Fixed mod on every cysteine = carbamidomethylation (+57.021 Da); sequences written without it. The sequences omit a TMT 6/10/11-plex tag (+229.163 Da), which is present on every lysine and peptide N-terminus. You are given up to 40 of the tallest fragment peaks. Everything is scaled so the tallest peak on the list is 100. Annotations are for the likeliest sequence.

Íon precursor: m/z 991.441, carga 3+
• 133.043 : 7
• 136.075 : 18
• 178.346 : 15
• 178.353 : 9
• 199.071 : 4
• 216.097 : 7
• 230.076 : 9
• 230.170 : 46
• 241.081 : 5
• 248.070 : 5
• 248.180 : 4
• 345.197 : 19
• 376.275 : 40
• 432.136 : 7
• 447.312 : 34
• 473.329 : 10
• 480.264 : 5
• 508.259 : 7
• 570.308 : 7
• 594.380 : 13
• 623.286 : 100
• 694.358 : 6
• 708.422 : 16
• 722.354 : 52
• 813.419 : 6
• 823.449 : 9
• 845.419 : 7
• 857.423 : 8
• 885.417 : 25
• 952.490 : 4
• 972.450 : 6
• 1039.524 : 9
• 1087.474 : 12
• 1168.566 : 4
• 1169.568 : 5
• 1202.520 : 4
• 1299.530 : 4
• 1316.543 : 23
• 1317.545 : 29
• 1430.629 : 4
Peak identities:
* 623.29 = b3
* 722.35 = b4
* 230.17 = tag ion
* 376.28 = y1
* 447.31 = y2
* 1317.55 = b9 isotope
* 885.42 = b5
* 1316.54 = b9
* 345.20 = b1
* 136.08 = imm(Y)
* 708.42 = y4
* 594.38 = y3
* 1087.47 = b7
* 230.08 = int DN
* 823.45 = y5
* 1039.52 = y7
* 857.42 = a5
* 432.14 = int SDND
* 216.10 = int SQ
* 508.26 = b2
* 133.04 = imm(C(cam))
* 972.45 = b6
* 694.36 = a4
* 480.26 = a2
* 248.07 = int CS
* 1169.57 = y8 isotope
* 1299.53 = b9-NH3
* 952.49 = y6
* 1168.57 = y8
Best match: DYDVYSDNDICSQESEDNFAK
Certainty: confident, 99%
Other possibilities: nothing close
Modifications: only the fixed ones | Calculated monoisotopic mass: 2971.3071 Da | Bond coverage: 16 of 20 | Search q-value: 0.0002 | Species: Homo sapiens | Observed mass: 2971.301 Da | Stretches of unproven order: N8-D9, I10-Q13

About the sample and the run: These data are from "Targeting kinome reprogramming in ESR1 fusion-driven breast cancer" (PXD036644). Species in the dataset: Homo sapiens and Mus musculus. Sample details: material: patient-derived xenograft tumor; clinical group: ER-positive breast cancer; fraction: 04. Proteolysis was carried out with trypsin. Fragmentation was carried out by HCD, with LTQ Orbitrap as the instrument.